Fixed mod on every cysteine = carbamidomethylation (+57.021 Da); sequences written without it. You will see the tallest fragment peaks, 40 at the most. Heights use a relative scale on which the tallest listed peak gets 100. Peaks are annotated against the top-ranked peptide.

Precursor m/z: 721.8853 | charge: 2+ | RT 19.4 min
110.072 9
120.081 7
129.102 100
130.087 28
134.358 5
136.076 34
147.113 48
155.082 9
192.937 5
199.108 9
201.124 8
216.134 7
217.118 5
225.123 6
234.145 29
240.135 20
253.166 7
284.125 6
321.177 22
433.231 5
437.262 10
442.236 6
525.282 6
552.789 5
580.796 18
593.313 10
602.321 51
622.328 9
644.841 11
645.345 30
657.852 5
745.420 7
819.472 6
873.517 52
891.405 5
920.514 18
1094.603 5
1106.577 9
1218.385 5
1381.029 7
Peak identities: y1-18 at 129.102 | y1-17 at 130.087 | y1 at 147.113 | internal PG at 155.082 | y2-18 at 216.134 | y2-17 at 217.118 | y2 at 234.145 | b2 at 240.135 | internal PGE at 284.125 | y3 at 321.177 | y10(2+) at 525.282 | b11-18(2+) at 552.789 | y12-18(2+) at 593.313 | y12(2+) at 602.321 | y13-17(2+) at 657.852 | y8 at 819.472 | y9 at 920.514 | y11 at 1106.577
Possible sequences:
1) [Gln->pyro-Glu]-QKPGETSRALASSK, probability 0.99
Elemental formula: C60H103N19O22
Monoisotopic mass: 1441.7525 Da
Mass error: +2.5 ppm
Matched intensity: 60%
Cleavages seen: 8 of 13
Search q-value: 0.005
Protein: Activated RNA polymerase II transcriptional coactivator p15 (Sub1, P11031)
Location: 40-53
Organism: Mus musculus

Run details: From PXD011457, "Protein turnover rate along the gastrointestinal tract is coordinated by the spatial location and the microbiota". This one is from Mus musculus. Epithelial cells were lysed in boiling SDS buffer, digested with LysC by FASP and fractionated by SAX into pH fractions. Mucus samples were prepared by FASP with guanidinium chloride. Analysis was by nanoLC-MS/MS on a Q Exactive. The sample: fraction: SAX fraction pH 11. Fragmented by HCD.